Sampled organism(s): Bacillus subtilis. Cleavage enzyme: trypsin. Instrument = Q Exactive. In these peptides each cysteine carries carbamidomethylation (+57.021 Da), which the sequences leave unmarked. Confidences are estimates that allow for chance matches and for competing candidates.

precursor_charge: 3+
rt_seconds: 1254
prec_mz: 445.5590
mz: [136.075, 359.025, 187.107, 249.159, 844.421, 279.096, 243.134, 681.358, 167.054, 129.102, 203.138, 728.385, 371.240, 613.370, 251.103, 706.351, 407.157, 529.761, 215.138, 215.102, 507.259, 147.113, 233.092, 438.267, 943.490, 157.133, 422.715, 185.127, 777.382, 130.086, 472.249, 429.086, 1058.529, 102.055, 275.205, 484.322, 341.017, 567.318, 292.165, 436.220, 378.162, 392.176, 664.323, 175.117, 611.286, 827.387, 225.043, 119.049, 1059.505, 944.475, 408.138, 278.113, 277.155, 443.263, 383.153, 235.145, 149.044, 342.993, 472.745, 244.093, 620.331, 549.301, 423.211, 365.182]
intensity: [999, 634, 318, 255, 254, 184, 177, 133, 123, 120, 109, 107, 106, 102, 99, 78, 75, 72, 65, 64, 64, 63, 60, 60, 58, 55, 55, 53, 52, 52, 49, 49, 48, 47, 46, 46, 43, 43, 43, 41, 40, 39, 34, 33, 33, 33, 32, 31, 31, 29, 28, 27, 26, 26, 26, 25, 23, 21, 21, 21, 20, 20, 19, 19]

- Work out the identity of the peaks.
  102.055 -> E immonium | 129.102 -> y1-H2O | 130.086 -> y1-NH3 | 136.075 -> Y immonium | 147.113 -> y1 | 187.107 -> internal-DV-CO | 215.102 -> internal-DV | 244.093 -> internal-NE | 249.159 -> a2 | 251.103 -> internal-YD-CO | 275.205 -> y2 | 277.155 -> b2 | 278.113 -> internal-YN | 279.096 -> internal-YD | 292.165 -> internal-YK | 407.157 -> internal-YNE | 422.715 -> y6++ | 438.267 -> y3 | 472.249 -> y7++ | 529.761 -> y8++ | 549.301 -> y4-H2O | 567.318 -> y4 | 611.286 -> y9++ | 664.323 -> y5-NH3 | 681.358 -> y5 | 827.387 -> y6-NH3 | 844.421 -> y6 | 943.490 -> y7

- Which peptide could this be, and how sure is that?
  LYDVYNEYKK (very strong)

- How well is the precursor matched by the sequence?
  The calculated m/z comes out at 445.5591, for an error of -0.2 ppm.